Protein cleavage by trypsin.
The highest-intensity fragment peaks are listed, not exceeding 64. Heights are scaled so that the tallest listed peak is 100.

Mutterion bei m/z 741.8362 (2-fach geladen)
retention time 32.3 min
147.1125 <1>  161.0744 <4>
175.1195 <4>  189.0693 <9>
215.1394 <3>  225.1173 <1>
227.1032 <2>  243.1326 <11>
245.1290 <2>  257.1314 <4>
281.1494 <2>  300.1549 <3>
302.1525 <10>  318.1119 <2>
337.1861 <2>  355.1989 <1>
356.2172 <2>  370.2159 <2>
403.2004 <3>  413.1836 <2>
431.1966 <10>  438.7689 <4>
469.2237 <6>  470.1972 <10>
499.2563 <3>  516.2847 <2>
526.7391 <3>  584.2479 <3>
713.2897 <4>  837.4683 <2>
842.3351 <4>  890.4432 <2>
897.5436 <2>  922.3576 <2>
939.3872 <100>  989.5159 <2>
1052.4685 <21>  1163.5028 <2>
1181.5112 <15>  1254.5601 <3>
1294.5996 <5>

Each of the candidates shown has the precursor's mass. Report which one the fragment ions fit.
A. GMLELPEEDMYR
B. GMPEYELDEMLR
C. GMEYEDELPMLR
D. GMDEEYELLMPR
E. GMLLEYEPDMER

A: GMLELPEEDMYR. Series b and y, matched ions: 14 for A, 3 for B, 4 for C, 3 for D and 7 for E.

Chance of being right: 0.99
Ion assignments: 161.0744 (a2) | 175.1195 (y1) | 189.0693 (b2) | 215.1394 (int(LE-28)) | 227.1032 (int(PE)) | 243.1326 (int(LE)) | 302.1525 (b3) | 356.2172 (int(LEL)) | 403.2004 (a4) | 413.1836 (b4-18) | 431.1966 (b4) | 469.2237 (y3) | 470.1972 (y7(2+)) | 526.7391 (y8(2+)) | 584.2479 (y4) | 713.2897 (y5) | 842.3351 (y6) | 922.3576 (y7-17) | 939.3872 (y7) | 1052.4685 (y8) | 1163.5028 (y9-18) | 1181.5112 (y9) | 1294.5996 (y10)